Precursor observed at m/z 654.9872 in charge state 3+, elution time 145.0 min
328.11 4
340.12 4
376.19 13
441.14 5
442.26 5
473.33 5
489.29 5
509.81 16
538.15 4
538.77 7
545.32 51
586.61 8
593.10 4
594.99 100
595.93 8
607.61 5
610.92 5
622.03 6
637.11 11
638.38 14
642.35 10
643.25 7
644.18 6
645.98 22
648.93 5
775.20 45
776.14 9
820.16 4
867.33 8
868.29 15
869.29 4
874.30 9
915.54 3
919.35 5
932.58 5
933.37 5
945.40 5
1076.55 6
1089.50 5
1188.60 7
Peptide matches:
#1 (+229.16)-VSGISMDVAVPEETGQD | 90%
Calculated mass: 1961.9455 Da
Error: -2.9 ppm
Bonds covered: 6 of 16
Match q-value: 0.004
From protein: Basement membrane-specific heparan sulfate proteoglycan core protein (HSPG2, P98160)
Location: 1102-1118
Residues the ladder does not order: V1-G3, I4-D7, P11-Q16
Peak labels:
473.33	b3+
509.81	b8++
545.32	b9++
594.99	b10++
775.20	y7+
776.14	y7+ iso1
874.30	y8+
915.54	b16++
919.35	b7+
945.40	y9+
1089.50	b9+
1188.60	b10+

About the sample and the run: The specimen is from Homo sapiens. The digesting enzyme was trypsin. For these measurements the instrument was Orbitrap Fusion and fragmentation was done by CID. Fragments were measured at unit resolution, so match them within 0.5 m/z.